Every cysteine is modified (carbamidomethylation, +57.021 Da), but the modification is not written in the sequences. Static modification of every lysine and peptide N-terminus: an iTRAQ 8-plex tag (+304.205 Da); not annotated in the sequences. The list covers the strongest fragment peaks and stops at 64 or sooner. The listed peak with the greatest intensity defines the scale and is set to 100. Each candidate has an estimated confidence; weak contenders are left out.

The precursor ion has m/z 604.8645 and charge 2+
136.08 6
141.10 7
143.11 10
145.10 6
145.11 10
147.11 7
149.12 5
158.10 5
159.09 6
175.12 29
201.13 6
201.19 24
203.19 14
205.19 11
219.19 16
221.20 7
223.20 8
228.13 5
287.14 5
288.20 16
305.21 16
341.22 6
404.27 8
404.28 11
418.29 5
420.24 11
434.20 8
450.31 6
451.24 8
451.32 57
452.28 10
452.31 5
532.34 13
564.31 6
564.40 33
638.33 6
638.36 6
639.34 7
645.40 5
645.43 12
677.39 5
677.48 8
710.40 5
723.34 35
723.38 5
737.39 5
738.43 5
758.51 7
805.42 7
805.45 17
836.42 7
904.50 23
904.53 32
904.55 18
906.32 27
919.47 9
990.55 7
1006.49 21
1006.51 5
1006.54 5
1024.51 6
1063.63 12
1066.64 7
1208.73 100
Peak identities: 175.12: y1; 805.45: y6; 532.34: b2; 645.43: b3; 404.28: b1; 451.24: y3; 434.20: y3-17; 758.51: b4; 564.31: y4; 158.10: y1-17; 677.39: y5; 287.14: y2-17
Possible sequences: {"VQLIFER": 0.99}
PTMs: only the fixed ones | Elemental formula: C49[13C]7H93N14[15N]O14 | Precursor error: -7.2 ppm | Share of listed intensity explained: 15% | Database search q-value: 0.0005 | Protein: RRM domain-containing protein (SART3, A0ABI8A6E9) | Position in protein: 425-431 | Protein's organism: Felis catus | Observed mass: 1207.714 Da | Residues the ladder does not order: F5-E6

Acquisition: The sample was obtained from Felis catus. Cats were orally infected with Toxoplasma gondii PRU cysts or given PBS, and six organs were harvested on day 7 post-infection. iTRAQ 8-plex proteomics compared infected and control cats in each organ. Sample details: time: 7 days post-infection. Digestion protease: trypsin. The instrument used was TripleTOF 5600.